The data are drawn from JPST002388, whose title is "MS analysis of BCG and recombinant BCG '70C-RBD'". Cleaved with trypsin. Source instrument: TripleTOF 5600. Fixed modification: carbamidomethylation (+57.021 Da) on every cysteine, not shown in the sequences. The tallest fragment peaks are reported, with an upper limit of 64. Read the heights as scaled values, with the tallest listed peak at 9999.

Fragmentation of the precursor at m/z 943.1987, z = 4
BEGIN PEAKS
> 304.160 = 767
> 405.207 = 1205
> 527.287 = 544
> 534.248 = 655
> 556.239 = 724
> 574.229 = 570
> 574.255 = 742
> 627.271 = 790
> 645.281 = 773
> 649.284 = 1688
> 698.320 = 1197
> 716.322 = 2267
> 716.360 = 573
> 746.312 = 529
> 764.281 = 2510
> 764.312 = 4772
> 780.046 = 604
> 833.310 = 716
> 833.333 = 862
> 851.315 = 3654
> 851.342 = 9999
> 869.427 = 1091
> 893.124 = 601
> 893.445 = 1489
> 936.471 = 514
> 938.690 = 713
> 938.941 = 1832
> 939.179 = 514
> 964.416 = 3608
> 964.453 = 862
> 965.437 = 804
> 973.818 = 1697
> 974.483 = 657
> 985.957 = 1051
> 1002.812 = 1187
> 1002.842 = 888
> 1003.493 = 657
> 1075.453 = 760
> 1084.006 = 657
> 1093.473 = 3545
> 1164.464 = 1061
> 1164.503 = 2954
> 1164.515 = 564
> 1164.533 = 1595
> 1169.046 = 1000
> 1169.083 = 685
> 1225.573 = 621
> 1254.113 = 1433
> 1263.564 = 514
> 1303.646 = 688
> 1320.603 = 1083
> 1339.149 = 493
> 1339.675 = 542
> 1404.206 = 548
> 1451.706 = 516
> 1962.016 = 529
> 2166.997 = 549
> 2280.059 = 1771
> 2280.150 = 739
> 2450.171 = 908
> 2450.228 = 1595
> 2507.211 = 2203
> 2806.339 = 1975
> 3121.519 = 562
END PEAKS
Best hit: TGESGAAAAPSITLNDEHTM[Oxidation]PVLGLGVAELSDDETER (confidence 0.99)
Calculated mass: 3768.7636 Da
Matched intensity: 66%
Backbone bonds with an ion: 18 of 36
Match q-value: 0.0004
Precursor neutral mass: 3768.766 Da
Fragment assignments: {"y7": 851.34, "y6": 764.31, "y8": 964.42, "y9": 1093.47, "y10": 1164.50, "b9": 716.32, "b26": 2507.21, "b29": 2806.34, "parent-NH3++++": 938.94, "b23": 2280.06, "y5": 649.28, "b26++": 1254.11, "y3": 405.21, "b9-H2O": 698.32, "y12": 1320.60, "b20++": 985.96, "b24++": 1169.05, "b25": 2450.17, "y7-H2O": 833.33, "b8-H2O": 627.27, "b8": 645.28, "y2": 304.16, "y9-H2O": 1075.45, "b7": 574.26, "b7-H2O": 556.24, "parent-H2O++++": 938.69, "b27++": 1303.65, "b22++": 1084.01, "y4": 534.25, "b25++": 1225.57, "b32": 3121.52, "b22": 2167.00, "b30-NH3++": 1451.71, "y11": 1263.56, "b28++": 1339.15}